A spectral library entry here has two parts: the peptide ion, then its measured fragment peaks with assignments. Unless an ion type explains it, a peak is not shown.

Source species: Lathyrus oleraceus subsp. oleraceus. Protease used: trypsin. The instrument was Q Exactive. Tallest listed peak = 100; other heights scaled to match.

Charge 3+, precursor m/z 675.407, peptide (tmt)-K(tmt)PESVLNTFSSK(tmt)
  mz = 120.081 rel = 10 annotation = immonium F
  mz = 230.170 rel = 72 annotation = intact tag
  mz = 314.134 rel = 7 annotation = int PES
  mz = 376.275 rel = 21 annotation = y1
  mz = 463.308 rel = 29 annotation = y2
  mz = 550.340 rel = 58 annotation = y3
  mz = 559.432 rel = 31 annotation = a1
  mz = 587.428 rel = 56 annotation = b1
  mz = 697.408 rel = 34 annotation = y4
  mz = 785.532 rel = 17 annotation = a3
  mz = 798.455 rel = 21 annotation = y5
  mz = 813.521 rel = 51 annotation = b3
  mz = 872.560 rel = 43 annotation = a4
  mz = 882.550 rel = 12 annotation = b4-H2O
  mz = 895.474 rel = 6 annotation = y6-NH3
  mz = 900.555 rel = 100 annotation = b4
  mz = 912.498 rel = 19 annotation = y6
  mz = 971.631 rel = 96 annotation = a5
  mz = 981.611 rel = 7 annotation = b5-H2O
  mz = 999.624 rel = 71 annotation = b5
  mz = 1025.579 rel = 7 annotation = y7
  mz = 1084.708 rel = 19 annotation = a6
  mz = 1112.710 rel = 46 annotation = b6
  mz = 1198.756 rel = 7 annotation = a7
  mz = 1226.752 rel = 50 annotation = b7
  mz = 1309.789 rel = 17 annotation = b8-H2O
  mz = 1327.800 rel = 8 annotation = b8
  mz = 1437.785 rel = 6 annotation = y11
Match probability: 0.99